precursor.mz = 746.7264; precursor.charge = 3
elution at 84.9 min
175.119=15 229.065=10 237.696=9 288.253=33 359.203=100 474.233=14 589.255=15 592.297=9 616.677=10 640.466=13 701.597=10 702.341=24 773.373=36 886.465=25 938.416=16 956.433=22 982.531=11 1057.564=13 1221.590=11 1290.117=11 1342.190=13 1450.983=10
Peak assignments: y1 = 175.119, y3 = 359.203, y4 = 474.233, y5 = 589.255, y6 = 702.341, y7 = 773.373, y8 = 886.465, b10 = 956.433, y9-NH3 = 982.531, b10-H2O = 938.416
Possible sequences:
- QPGSTLEAGDILGILALDDPSR, strong
Mods: none
Elemental formula: C96H160N26O35
Calculated mass: 2237.1539 Da
Mass error: +1.5 ppm
Explained intensity: 64%
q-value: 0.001
Order not fixed by the main ion series: Q1-D10, I11-I14, P20-S21

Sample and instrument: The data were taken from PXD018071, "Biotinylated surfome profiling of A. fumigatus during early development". Sampled organism(s): Aspergillus fumigatus CEA10. Conditions of this sample: strain: CEA10; extract: SDS buffer extract. Protein cleavage by trypsin. Spectra from Q Exactive HF.